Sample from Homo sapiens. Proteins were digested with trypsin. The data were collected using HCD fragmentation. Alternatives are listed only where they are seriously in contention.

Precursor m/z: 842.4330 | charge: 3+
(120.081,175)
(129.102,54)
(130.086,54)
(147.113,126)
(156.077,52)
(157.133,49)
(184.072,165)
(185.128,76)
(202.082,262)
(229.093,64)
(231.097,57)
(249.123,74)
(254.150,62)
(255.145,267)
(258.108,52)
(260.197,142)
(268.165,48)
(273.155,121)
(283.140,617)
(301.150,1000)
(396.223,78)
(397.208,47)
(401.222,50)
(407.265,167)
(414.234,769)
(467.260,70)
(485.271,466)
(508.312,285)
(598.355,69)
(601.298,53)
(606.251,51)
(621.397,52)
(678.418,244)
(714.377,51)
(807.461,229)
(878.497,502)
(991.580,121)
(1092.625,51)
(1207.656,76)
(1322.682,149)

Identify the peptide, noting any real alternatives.
(+43.01)-GTVLALTENNFDDTIAEGITFIK
Confidence: high, 99%
Next best: -

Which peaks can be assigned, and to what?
[(120.081, "imm F"), (129.102, "y1-H2O"), (130.086, "y1-NH3"), (147.113, "y1"), (157.133, "int. LA-CO"), (184.072, "b2-H2O"), (185.128, "int. LA"), (202.082, "b2"), (229.093, "int. NN"), (231.097, "int. TE"), (249.123, "int. TF"), (258.108, "int. AEG"), (260.197, "y2"), (273.155, "a3"), (283.140, "b3-H2O"), (301.150, "b3"), (396.223, "b4-H2O"), (407.265, "y3"), (414.234, "b4"), (467.260, "b5-H2O"), (485.271, "b5"), (508.312, "y4"), (598.355, "b6"), (621.397, "y5"), (678.418, "y6"), (807.461, "y7"), (878.497, "y8"), (991.580, "y9"), (1092.625, "y10"), (1207.656, "y11"), (1322.682, "y12")]

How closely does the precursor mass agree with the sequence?
Expected m/z 842.4305; deviation +3.0 ppm.

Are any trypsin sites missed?
None were missed.

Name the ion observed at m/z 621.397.
You are looking at y5 at m/z 621.397, which corresponds to the last 5 residues (ITFIK), charge 1+.

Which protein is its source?
Thioredoxin domain-containing protein 5 (TXNDC5, Q8NBS9), residues 322 to 344.